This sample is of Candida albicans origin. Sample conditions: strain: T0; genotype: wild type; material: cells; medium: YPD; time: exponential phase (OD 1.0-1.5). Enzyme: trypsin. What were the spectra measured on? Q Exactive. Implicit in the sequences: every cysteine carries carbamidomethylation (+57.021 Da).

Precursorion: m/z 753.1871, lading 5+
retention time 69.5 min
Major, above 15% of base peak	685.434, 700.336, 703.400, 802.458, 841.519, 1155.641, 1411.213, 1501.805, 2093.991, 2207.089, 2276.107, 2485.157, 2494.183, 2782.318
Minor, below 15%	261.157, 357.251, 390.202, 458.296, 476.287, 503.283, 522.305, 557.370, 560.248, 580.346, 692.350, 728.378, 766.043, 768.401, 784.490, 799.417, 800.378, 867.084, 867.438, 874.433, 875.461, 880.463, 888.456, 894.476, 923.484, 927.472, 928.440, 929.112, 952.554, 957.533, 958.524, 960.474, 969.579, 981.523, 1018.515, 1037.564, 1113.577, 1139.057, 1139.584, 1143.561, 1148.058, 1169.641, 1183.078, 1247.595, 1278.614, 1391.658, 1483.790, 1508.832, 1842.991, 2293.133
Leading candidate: SSTFHSNLKFEKPVNFDDISAEIGEQGVQVTLPK, probability 0.90
Molecular formula: C168H261N43O55
Matched intensity: 46%
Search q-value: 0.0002
Taxon: Candida albicans
Peak identities:
357.251 y3
458.296 y4
557.370 y5
685.434 y6
784.490 y7
841.519 y8
969.579 y9
1155.641 y11
560.248 b5
1278.614 b11
2093.991 b18
2207.089 b19
1183.078 b21^2
2494.183 b22
1247.595 b22^2
952.554 y9-NH3
476.287 y9-H2O^2
923.484 b16-H2O^2
2276.107 b20-H2O
1139.057 b20-NH3^2